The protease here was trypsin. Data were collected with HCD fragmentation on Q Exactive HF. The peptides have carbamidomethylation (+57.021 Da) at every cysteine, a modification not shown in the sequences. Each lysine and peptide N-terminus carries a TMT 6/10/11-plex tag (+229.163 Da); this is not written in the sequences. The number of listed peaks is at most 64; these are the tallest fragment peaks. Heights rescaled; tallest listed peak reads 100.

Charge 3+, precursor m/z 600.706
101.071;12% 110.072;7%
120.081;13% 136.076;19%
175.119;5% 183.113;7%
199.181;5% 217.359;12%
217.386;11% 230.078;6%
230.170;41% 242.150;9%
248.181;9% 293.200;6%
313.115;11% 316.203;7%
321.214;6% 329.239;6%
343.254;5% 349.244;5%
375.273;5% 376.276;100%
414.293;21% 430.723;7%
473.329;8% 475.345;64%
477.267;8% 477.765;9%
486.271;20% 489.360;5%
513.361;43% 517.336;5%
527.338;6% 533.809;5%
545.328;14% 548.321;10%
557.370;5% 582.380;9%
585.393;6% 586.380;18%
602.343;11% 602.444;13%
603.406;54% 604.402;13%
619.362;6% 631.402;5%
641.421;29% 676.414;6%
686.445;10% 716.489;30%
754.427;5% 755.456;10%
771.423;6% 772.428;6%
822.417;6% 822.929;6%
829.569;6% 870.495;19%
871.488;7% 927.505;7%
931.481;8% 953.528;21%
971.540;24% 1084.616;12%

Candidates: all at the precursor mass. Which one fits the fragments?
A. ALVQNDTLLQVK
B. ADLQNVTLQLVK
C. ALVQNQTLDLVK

Candidate A.

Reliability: near certain, 99%
Fragment matches: 101.071 Q immonium, 230.078 internal ND, 230.170 intact tag, 242.150 internal LQ, 376.276 y1, 414.293 b2, 475.345 y2, 513.361 b3, 585.393 y3-H2O, 586.380 y3-NH3, 603.406 y3, 641.421 b4, 716.489 y4, 755.456 b5, 829.569 y5, 870.495 b6, 953.528 b7-H2O, 971.540 b7, 1084.616 b8